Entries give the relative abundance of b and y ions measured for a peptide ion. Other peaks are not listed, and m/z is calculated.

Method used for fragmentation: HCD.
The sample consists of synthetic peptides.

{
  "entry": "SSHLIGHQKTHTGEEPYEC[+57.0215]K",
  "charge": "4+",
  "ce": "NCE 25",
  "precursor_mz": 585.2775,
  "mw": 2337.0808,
  "mass": [147.1128,175.0713,307.1435,312.1302,348.6547,366.6930,425.2143,436.1860,443.2337,505.2551,538.2984,548.2692,556.7319,580.6202,599.2494,613.8231,638.6318,675.7852,676.3265,677.9888,696.3021,722.0129,731.3323,757.3790,803.8619,821.9003,825.3447,954.3873,1011.4088],
  "rel": [8,9,26,21,65,8,16,6,15,18,9,99,12,15,15,19,17,6,19,15,100,29,11,14,7,42,19,10,10],
  "ion": ["y1","b2","y2","b3","y5^2+","b7^2+","b4","y3","b12^3+","b14^3+","b5","b15^3+","y9^2+","b16^3+","y4","b11^2+","y16^3+","y11^2+","y17^3+","b18^3+","y5","y18^3+","b19^3+","b14^2+","y13^2+","b15^2+","y6","y7","y8"]
}

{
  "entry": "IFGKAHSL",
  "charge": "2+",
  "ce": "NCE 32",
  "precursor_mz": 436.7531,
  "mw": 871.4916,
  "mass": [110.0706,132.1019,219.1339,261.1598,278.1661,306.6768,356.1928,371.2057,380.2110,427.2299,517.3133,555.3250,612.3464,654.3722,741.4042,759.4148],
  "rel": [9,7,18,11,2,5,41,15,43,20,1,10,100,4,17,76],
  "ion": ["imm(H)","y1","y2","b2","y5^2+","y6^2+","y3","b7^2+","y7^2+","y4","b5","y5","y6","b6","b7","y7"]
}

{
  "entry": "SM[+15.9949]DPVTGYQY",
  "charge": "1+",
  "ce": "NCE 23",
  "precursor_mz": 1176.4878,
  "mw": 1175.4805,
  "mass": [235.0747,310.1397,350.1017,447.1544,473.2031,530.2245,546.2228,631.2722,647.2705,704.2920,730.3406,827.3934,867.3553,942.4203,995.4139],
  "rel": [1,6,7,2,2,1,27,56,41,27,1,55,100,22,76],
  "ion": ["b2","y2","b3","b4","y3","y4","b5","y5","b6","b7","y6","y7","b8","y8","b9"]
}

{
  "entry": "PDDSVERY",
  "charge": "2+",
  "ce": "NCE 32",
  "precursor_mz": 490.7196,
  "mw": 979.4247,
  "mass": [182.0812,213.0870,328.1139,338.1823,400.1827,415.1460,467.2249,566.2933,653.3253,768.3522,883.3792],
  "rel": [8,18,12,7,3,5,9,10,30,56,100],
  "ion": ["y1","b2","b3","y2","b7^2+","b4","y3","y4","y5","y6","y7"]
}

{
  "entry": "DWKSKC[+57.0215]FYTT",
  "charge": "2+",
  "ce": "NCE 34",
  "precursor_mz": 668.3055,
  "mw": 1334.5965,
  "mass": [120.0655,221.1132,302.1135,384.1765,403.1867,430.2085,476.7209,517.2405,517.7524,558.2526,608.7764,610.7921,645.3355,805.3661,819.3705,906.4026,952.4346,1034.4976,1115.4979],
  "rel": [49,100,52,6,5,8,8,19,14,6,3,11,7,6,9,25,11,21,10],
  "ion": ["y1","y2","b2","y3","b6^2+","b3","b7^2+","b4","y8^2+","b8^2+","b9^2+","y9^2+","b5","b6","y6","y7","b7","y8","b8"]
}

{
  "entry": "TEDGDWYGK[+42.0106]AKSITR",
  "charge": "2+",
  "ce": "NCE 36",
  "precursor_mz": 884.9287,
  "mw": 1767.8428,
  "mass": [175.1190,231.0975,276.1666,346.1245,389.2507,451.7745,476.2827,518.1729,533.3062,604.3777,626.3458,675.4148,712.3701,845.5203,902.5418,1065.6051,1251.6844,1366.7114,1423.7328,1538.7598],
  "rel": [16,25,5,4,4,5,24,11,9,20,5,37,2,15,100,65,26,4,4,11],
  "ion": ["y1","b2","y2","b3","y3","y8^2+","y4","b5","y9^2+","y5","y10^2+","y6","y12^2+","y7","y8","y9","y10","y11","y12","y13"]
}

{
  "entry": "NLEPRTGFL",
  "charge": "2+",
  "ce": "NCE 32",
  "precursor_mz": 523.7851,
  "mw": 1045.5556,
  "mass": [132.1019,228.1343,279.1703,345.7003,357.1768,593.3406,690.3933,768.3999,819.4359,915.4683,932.5200],
  "rel": [6,18,1,3,9,1,100,2,36,3,2],
  "ion": ["y1","b2","y2","y6^2+","b3","y5","y6","b7","y7","b8","y8"]
}

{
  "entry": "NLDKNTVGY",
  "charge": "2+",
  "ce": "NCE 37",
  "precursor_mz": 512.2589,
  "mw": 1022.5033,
  "mass": [182.0812,228.1343,239.1026,338.1711,343.1612,343.6770,471.2562,553.2617,585.2991,681.3566,686.3468,785.4152,796.3835],
  "rel": [100,21,71,2,8,1,8,1,11,7,18,2,8],
  "ion": ["y1","b2","y2","y3","b3","b6^2+","b4","y5","b5","y6","b6","b7","y7"]
}

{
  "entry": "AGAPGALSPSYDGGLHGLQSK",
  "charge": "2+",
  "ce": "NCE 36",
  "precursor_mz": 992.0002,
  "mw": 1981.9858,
  "mass": [129.0659,147.1128,200.1030,234.1448,297.1557,354.1772,362.2034,425.2143,475.2875,532.3090,538.2984,631.3122,669.3679,679.8386,782.4519,839.4734,896.4948,1011.5218,1174.5851,1261.6172,1358.6699,1445.7019,1558.7860],
  "rel": [12,12,10,19,26,42,15,37,13,62,6,11,88,14,11,11,69,24,15,23,100,45,14],
  "ion": ["b2","y1","b3","y2","b4","b5","y3","b6","y4","y5","b7","y12^2+","y6","y13^2+","y7","y8","y9","y10","y11","y12","y13","y14","y15"]
}

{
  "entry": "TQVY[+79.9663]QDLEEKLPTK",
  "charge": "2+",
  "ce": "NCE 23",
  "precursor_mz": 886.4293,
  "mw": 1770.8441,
  "mass": [147.1128,230.1135,329.1819,345.2133,458.2973,572.2116,586.3923,700.2702,715.4349,722.3420,771.8762,813.3766,815.2971,844.4775,928.3812,957.5615,1057.4238,1072.5885,1186.4664,1200.6471,1314.5613,1427.6454,1443.6768,1542.7451],
  "rel": [5,42,19,100,26,19,20,7,22,20,70,10,15,18,6,18,15,14,14,17,14,59,29,18],
  "ion": ["y1","b2","b3","y3","y4","b4","y5","b5","y6","y11^2+","y12^2+","b13^2+","b6","y7","b7","y8","b8","y9","b9","y10","b10","b11","y11","y12"]
}

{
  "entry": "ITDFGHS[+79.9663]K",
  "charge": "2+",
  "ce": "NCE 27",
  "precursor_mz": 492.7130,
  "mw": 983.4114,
  "mass": [147.1128,215.1390,314.1112,328.1336,330.1660,385.6471,436.1709,451.1701,508.1915,655.2599,671.3148,770.2869,871.3346],
  "rel": [12,77,6,5,17,7,44,4,26,45,6,100,91],
  "ion": ["y1","b2","y2","y5^2+","b3","y6^2+","y7^2+","y3","y4","y5","b6","y6","y7"]
}

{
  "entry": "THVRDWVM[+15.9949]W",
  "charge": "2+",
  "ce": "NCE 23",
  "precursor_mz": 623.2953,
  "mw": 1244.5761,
  "mass": [205.0972,239.1139,338.1823,352.1326,398.1985,447.7327,451.2010,494.2834,521.2504,572.7715,609.3104,637.2803,795.3896,894.4581,908.4083,1007.4767,1041.4934],
  "rel": [8,17,6,31,2,10,4,2,100,7,6,2,7,42,7,18,12],
  "ion": ["y1","b2","b3","y2","b6^2+","b7^2+","y3","b4","b8^2+","y8^2+","b5","y4","b6","b7","y6","y7","b8"]
}

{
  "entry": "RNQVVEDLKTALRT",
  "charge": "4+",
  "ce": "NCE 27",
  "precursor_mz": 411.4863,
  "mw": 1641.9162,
  "mass": [120.0655,200.1086,249.6428,271.1513,276.1666,345.2189,382.5557,389.2507,399.2099,401.7609,459.2744,460.2878,498.2783,523.7957,561.3355,573.3299,597.3467,622.8641,689.4304,802.5145,917.5414,1046.5841],
  "rel": [2,14,5,16,2,7,2,5,92,15,18,13,30,59,39,100,3,8,15,5,6,2],
  "ion": ["y1","b3^2+","b4^2+","b2","y2","y6^2+","y10^3+","y3","b3","y7^2+","y8^2+","y4","b4","y9^2+","y5","y10^2+","b5","y11^2+","y6","y7","y8","y9"]
}

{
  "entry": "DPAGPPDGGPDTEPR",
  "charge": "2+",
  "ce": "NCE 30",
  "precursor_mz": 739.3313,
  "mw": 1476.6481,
  "mass": [175.1190,213.0870,272.1717,284.1241,341.1456,401.2143,438.1983,502.2620,520.7358,535.2511,569.2622,597.7729,633.2914,650.2780,681.8179,707.2995,714.3417,764.3210,771.3632,828.3846,943.4116,976.4007,1040.4644,1137.5171,1194.5386,1206.4910,1265.5757],
  "rel": [1,10,19,11,15,1,5,9,7,1,100,18,2,1,7,1,5,1,4,14,6,1,31,24,18,2,6],
  "ion": ["y1","b2","y2","b3","b4","y3","b5","y4","y10^2+","b6","y11^2+","y12^2+","y13^2+","b7","y14^2+","b8","y6","b9","y7","y8","y9","b11","y10","y11","y12","b13","y13"]
}